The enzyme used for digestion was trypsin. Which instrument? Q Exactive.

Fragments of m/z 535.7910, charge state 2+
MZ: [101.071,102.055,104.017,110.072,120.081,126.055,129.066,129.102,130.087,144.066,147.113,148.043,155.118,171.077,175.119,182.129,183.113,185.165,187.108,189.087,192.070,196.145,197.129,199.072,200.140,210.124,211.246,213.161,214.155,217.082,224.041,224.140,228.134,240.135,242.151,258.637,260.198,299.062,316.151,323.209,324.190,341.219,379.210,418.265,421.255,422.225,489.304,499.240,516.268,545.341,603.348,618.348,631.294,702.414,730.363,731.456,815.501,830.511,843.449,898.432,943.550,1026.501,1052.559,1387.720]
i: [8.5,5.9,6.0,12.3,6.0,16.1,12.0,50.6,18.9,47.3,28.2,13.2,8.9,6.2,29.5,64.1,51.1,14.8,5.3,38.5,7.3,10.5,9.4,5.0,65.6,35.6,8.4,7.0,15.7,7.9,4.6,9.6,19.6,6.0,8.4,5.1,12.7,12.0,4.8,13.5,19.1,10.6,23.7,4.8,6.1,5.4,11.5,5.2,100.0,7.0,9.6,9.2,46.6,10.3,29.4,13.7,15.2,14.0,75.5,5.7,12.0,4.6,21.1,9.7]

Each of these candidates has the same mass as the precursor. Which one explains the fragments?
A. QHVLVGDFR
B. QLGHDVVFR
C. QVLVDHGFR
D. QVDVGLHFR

Result: C, QVLVDHGFR.

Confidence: very strong
What each peak is:
- 101.071: a1
- 110.072: immonium H
- 120.081: immonium F
- 175.119: y1
- 185.165: int VL-CO
- 200.140: a2
- 210.124: b2-H2O
- 213.161: int VL
- 228.134: b2
- 258.637: y4 2+
- 316.151: y5 2+
- 323.209: b3-H2O
- 324.190: b3-NH3
- 341.219: b3
- 379.210: y3
- 422.225: y7 2+
- 499.240: y4-NH3
- 516.268: y4
- 631.294: y5
- 730.363: y6
- 843.449: y7